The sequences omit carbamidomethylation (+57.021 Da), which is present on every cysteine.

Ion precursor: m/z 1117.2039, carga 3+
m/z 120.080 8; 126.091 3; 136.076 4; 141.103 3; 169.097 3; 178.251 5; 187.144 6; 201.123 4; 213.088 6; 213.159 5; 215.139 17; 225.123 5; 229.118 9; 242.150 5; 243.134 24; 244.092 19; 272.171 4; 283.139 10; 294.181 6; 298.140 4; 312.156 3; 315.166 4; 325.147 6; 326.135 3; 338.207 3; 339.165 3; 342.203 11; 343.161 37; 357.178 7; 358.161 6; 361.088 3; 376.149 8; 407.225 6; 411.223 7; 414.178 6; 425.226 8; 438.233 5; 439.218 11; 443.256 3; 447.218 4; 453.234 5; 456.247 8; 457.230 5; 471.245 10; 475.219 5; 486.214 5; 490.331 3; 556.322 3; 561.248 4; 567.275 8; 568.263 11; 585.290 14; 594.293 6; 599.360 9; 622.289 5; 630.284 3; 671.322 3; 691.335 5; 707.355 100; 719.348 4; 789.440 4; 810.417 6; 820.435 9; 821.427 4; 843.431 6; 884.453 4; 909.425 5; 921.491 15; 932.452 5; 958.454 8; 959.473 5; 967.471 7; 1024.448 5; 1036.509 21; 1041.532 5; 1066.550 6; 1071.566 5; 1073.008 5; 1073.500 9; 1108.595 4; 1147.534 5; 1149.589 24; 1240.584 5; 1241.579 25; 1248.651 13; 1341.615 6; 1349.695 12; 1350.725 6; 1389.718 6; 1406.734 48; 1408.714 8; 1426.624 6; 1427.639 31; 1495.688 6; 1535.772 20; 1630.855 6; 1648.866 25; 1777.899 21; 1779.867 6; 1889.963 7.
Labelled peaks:
mz,ion
1427.639,y14
1241.579,y12
243.134,b2
215.139,a2
471.245,b4
599.360,y6
958.454,y9
120.080,imm F
843.431,y8
1073.008,y21++
453.234,b4-H2O
959.473,b8
225.123,b2-H2O
272.171,y2
136.076,imm Y
338.207,b3-H2O
Sequences that fit: {"EILDLPDYVFPVFGM[Oxidation]AVGEPADDEN[Deamidated]GAAKPR": "85%"}
Formula: C150H225N35O50S; Cleavages seen: 10 of 30; Organism: Staphylococcus aureus; Order not shown by the fragments: E1-I2, L3-D4, L5-Y8, V9-F10, P11-V17, G18-E19, P20-D22, E24-N25, G26-K29, P30-R31

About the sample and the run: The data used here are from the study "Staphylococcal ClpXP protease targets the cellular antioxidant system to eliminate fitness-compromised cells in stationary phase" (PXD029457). Organism(s): Staphylococcus aureus. Peptides were generated by digestion with trypsin. Data acquired on Orbitrap Fusion Lumos.